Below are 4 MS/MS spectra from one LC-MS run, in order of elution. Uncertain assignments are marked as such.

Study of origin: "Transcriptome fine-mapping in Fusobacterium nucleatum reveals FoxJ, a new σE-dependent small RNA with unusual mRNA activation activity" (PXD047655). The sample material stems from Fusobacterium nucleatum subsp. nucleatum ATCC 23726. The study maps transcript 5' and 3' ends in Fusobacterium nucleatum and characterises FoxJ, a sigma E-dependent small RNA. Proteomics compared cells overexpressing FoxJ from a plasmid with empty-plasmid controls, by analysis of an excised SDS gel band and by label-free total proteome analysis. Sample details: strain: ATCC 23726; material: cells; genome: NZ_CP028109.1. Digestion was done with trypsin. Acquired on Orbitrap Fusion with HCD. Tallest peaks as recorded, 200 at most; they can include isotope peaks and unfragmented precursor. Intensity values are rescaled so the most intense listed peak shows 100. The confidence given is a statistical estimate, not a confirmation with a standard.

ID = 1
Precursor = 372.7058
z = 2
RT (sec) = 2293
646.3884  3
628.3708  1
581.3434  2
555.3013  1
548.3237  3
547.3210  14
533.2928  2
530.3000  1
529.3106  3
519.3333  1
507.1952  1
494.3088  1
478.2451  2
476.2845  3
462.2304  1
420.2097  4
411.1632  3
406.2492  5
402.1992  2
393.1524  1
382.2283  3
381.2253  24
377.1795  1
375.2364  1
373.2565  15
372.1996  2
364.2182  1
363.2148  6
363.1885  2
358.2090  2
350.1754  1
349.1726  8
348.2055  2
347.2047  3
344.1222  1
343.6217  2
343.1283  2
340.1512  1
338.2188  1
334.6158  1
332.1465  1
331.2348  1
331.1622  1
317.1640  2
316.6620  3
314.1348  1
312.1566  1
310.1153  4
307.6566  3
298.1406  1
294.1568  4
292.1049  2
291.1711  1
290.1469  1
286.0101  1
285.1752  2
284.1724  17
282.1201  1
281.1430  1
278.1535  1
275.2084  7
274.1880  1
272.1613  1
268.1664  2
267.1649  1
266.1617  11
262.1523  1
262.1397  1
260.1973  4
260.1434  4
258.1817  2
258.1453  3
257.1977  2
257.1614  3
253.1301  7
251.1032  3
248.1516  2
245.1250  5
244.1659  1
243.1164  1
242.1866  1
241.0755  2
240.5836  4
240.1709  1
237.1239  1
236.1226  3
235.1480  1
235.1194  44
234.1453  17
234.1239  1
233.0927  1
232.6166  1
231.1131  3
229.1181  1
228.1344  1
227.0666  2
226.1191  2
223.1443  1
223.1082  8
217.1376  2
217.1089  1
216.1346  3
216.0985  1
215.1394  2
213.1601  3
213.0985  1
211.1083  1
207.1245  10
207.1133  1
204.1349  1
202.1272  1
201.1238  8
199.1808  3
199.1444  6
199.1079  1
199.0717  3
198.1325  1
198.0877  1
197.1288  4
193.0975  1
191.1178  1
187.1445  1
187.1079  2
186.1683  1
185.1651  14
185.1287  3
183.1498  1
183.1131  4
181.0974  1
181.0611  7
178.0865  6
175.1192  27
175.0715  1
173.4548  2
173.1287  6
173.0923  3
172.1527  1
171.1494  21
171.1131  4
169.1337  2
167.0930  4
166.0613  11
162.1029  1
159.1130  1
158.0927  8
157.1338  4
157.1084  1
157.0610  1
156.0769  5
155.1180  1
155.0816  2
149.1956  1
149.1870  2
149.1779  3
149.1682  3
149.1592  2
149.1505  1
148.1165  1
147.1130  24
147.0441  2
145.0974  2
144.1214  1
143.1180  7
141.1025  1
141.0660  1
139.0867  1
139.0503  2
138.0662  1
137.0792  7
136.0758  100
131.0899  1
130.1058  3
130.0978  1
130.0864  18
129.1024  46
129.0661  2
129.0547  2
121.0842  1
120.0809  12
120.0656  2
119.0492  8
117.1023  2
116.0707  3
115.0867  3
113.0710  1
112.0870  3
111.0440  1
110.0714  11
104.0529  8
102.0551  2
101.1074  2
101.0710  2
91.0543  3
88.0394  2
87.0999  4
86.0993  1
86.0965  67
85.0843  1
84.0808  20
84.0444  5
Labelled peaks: no ion series assigned
Proposed sequence: no peptide assigned

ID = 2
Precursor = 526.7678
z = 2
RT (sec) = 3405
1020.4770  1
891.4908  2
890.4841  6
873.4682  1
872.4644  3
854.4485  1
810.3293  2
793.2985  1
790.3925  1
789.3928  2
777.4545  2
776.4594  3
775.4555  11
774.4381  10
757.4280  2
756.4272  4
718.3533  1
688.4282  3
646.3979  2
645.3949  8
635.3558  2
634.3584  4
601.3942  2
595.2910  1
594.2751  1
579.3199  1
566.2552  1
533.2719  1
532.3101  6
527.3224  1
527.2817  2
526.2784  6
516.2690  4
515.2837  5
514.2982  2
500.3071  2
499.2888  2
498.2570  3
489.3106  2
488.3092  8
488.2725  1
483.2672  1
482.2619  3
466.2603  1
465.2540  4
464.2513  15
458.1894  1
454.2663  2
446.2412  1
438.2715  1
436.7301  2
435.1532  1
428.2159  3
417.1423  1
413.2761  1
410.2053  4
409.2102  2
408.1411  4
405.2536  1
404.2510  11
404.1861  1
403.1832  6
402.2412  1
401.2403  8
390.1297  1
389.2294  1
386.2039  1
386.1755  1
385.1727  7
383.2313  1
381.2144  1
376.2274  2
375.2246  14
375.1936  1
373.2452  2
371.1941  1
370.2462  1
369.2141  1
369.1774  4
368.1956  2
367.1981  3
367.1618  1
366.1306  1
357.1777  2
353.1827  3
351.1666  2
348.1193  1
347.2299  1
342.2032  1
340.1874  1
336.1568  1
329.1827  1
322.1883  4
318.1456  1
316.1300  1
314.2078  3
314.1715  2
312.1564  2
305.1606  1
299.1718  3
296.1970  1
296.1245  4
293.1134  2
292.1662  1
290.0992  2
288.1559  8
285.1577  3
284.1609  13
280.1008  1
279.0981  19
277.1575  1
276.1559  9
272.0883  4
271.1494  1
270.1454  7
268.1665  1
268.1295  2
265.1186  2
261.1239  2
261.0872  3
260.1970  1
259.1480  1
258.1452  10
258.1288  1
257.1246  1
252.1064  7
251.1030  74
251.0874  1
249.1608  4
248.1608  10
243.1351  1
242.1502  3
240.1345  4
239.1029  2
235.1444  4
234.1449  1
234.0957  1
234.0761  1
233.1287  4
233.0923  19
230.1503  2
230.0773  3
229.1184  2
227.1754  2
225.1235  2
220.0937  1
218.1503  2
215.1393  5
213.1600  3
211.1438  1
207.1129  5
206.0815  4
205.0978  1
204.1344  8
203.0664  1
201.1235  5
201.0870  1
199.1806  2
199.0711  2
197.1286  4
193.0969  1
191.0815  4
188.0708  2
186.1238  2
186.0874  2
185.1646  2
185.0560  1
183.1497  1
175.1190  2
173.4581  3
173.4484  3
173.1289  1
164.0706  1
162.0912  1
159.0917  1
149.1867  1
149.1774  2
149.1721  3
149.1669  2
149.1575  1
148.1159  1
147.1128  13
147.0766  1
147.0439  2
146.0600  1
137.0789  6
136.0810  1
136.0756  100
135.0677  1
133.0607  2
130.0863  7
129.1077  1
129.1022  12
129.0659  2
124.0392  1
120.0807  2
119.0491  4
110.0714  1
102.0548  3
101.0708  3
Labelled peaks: 147.1128 -> y1 +K, 248.1608 -> y2 +T, 347.2299 -> y3 +V, 404.2510 -> y4 +G, 532.3101 -> y5 +Q, 645.3949 -> y6 +I, 774.4381 -> y7 +E, 279.0981 -> b2 +DY, 408.1411 -> b3 +E, 129.1022 -> y1-H2O, 130.0863 -> y1-NH3, 230.1503 -> y2-H2O, 514.2982 -> y5-H2O, 515.2837 -> y5-NH3, 258.1452 -> y5-NH3^2+, 756.4272 -> y7-H2O, 261.0872 -> b2-H2O, 390.1297 -> b3-H2O, 251.1030 -> a2, 173.1289 -> internal VT-CO, 186.0874 -> internal QG, 201.1235 -> internal VT, 215.1393 -> internal EI-CO, 225.1235 -> internal EI-H2O, 242.1502 -> internal IQ, 243.1351 -> internal EI, 265.1186 -> internal YE-CO, 285.1577 -> internal QGV, 293.1134 -> internal YE, 299.1718 -> internal IQG, 353.1827 -> internal EIQ-H2O, 371.1941 -> internal EIQ, 386.2039 -> internal QGVT, 428.2159 -> internal EIQG, 101.0708 -> imm. Q, 102.0548 -> imm. E, 136.0756 -> imm. Y, 137.0789 -> imm. Y isotope, 148.1159 -> y1 isotope, 252.1064 -> a2 isotope, 280.1008 -> b2 isotope, 405.2536 -> y4 isotope, 646.3979 -> y6 isotope, 757.4280 -> y7-H2O isotope
Proposed sequence: DYEIQGVTK
Chance of being right: 95%
Close rivals: -
Modifications: none
Chemical formula: C46H73N11O17
From protein: DUF4132 domain-containing protein (HMPREF0397_1478, D5RE43)
Likely also present: YDSSIIVEK [z=2] - 276.1559 -> y2, 366.1306 -> b3, 375.2246 -> y3, 488.3092 -> y4, 601.3942 -> y5, 688.4282 -> y6, 775.4555 -> y7, 890.4841 -> y8

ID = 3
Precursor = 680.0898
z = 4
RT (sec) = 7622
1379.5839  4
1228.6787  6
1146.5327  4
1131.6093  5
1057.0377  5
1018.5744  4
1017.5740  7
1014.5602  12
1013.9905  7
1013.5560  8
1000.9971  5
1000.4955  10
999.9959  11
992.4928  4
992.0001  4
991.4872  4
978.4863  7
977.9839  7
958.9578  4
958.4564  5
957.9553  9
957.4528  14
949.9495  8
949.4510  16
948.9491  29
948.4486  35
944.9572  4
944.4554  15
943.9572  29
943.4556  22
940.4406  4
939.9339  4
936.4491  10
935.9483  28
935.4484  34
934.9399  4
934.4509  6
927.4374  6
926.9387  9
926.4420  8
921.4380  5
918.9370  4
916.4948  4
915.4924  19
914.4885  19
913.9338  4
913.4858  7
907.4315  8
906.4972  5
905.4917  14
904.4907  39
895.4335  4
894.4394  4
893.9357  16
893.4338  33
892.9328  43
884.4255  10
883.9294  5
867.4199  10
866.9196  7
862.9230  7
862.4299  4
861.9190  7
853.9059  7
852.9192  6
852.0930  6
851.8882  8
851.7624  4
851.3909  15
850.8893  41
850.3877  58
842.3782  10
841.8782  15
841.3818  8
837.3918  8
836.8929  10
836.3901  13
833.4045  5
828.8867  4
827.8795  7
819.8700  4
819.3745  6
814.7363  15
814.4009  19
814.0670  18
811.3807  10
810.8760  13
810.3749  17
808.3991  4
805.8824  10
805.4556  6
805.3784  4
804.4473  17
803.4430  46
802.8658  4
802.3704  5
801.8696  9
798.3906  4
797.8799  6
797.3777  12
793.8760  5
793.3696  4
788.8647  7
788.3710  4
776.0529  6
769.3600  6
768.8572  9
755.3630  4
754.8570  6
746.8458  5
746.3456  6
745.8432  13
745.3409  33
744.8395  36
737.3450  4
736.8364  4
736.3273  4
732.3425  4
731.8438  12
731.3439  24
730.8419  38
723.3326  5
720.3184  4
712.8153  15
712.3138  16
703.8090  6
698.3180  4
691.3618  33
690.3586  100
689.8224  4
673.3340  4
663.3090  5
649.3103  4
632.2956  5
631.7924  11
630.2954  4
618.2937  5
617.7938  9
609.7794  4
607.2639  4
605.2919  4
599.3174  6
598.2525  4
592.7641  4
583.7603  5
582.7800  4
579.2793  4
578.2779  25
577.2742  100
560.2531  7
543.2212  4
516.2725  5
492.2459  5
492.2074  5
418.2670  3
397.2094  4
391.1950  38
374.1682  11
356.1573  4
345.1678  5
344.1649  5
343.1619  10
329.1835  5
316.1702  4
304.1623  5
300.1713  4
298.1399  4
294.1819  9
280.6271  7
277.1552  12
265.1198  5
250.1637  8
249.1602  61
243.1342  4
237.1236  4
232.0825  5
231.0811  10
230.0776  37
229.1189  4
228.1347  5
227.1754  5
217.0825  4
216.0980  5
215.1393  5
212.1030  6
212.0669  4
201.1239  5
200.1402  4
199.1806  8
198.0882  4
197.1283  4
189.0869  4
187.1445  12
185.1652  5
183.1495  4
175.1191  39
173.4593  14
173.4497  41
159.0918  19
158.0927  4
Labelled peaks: no ion series assigned
Proposed sequence: unassigned

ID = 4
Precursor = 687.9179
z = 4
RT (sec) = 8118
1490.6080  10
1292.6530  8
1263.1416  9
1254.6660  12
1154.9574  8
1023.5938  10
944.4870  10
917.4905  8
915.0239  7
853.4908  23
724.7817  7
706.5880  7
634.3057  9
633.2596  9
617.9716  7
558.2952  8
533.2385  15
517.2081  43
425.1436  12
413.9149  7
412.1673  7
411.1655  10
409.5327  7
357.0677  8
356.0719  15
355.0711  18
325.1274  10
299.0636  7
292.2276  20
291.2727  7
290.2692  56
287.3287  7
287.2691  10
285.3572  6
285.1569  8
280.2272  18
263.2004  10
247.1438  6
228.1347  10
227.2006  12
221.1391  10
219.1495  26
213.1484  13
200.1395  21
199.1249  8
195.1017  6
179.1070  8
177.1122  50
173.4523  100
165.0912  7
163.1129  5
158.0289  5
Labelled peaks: no ion series assigned
Proposed sequence: not identified